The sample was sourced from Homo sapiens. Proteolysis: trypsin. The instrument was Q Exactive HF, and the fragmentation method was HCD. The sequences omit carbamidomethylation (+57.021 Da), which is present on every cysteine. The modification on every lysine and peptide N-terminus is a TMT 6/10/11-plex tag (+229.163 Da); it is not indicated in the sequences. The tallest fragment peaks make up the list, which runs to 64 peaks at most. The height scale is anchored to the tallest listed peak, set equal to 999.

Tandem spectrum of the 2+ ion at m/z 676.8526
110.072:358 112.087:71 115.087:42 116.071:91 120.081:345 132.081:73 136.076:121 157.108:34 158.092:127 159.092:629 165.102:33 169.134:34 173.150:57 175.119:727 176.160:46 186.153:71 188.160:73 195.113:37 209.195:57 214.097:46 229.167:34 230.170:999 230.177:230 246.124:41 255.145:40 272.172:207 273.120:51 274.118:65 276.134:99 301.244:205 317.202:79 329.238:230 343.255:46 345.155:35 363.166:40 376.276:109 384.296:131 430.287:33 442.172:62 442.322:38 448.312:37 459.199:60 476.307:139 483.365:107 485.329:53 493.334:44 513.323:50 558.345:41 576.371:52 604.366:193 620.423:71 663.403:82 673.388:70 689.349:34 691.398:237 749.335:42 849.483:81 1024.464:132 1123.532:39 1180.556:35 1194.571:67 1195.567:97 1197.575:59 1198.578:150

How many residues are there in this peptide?
Its length is 8 residues.

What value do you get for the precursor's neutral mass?
In daltons, 1351.691, from (m/z − 1.00728) × 2.

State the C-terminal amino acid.
R, arginine.

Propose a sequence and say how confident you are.
VFQSWWDR, probability 99%

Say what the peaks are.
112.087 immonium R-17 | 120.081 immonium F | 157.108 y1-18 | 158.092 y1-17 | 159.092 immonium W | 175.119 y1 | 230.170 cleaved tag | 246.124 internal-SW-28 | 273.120 y2-17 | 274.118 internal-SW | 276.134 internal-FQ | 301.244 a1 | 329.238 b1 | 345.155 internal-FQS-18 | 363.166 internal-FQS | 448.312 a2 | 459.199 y3-17 | 476.307 b2 | 576.371 a3 | 604.366 b3 | 663.403 a4 | 673.388 b4-18 | 691.398 b4 | 749.335 y5 | 1024.464 y7

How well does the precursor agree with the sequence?
Theory gives m/z 676.8511; the error is then +2.2 ppm.